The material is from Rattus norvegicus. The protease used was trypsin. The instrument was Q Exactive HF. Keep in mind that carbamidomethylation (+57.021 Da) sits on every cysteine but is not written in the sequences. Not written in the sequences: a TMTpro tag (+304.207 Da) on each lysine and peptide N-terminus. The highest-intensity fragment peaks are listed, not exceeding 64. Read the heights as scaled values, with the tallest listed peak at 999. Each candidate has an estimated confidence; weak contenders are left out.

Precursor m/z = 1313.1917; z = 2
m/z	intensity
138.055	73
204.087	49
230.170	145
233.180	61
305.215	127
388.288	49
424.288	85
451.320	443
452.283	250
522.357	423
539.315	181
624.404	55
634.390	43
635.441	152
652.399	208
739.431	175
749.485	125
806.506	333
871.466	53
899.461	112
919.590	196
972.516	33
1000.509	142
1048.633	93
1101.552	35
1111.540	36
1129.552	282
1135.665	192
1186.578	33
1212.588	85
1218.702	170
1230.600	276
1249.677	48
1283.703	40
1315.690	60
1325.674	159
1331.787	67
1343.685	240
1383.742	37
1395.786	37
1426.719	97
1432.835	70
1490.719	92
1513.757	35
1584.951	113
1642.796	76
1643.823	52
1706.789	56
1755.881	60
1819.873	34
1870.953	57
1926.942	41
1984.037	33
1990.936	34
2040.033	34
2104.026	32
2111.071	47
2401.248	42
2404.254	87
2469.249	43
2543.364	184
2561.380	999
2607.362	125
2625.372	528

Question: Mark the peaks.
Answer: 451.320 = y1+ | 522.357 = y2+ | 635.441 = y3+ | 749.485 = y4+ | 806.506 = y5+ | 919.590 = y6+ | 1048.633 = y7+ | 1135.665 = y8+ | 1395.786 = y10+ | 452.283 = b1+ | 539.315 = b2+ | 652.399 = b3+ | 739.431 = b4+ | 899.461 = b5+ | 1000.509 = b6+ | 1129.552 = b7+ | 1230.600 = b8+ | 1343.685 = b9+ | 1490.719 = b10+ | 1706.789 = b12+ | 1819.873 = b13+ | 1990.936 = b15+ | 2104.026 = b16+ | 1218.702 = y9-CH4SO+ | 1331.787 = y10-CH4SO+ | 1432.835 = y11-CH4SO+ | 634.390 = b3-H2O+ | 1111.540 = b7-H2O+ | 1212.588 = b8-H2O+ | 1325.674 = b9-H2O+ | 1426.719 = b10-CH4SO+ | 1513.757 = b11-CH4SO+ | 1642.796 = b12-CH4SO+ | 1755.881 = b13-CH4SO+ | 1926.942 = b15-CH4SO+ | 2040.033 = b16-CH4SO+ | 2111.071 = b17-CH4SO+ | 424.288 = a1+ | 624.404 = a3+ | 871.466 = a5+ | 972.516 = a6+ | 1101.552 = a7+ | 1315.690 = a9+ | 2625.372 = prec+ | 305.215 = intact tag

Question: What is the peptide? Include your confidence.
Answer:
1. FSLSCTETLM(ox)SELGNIAK - 0.99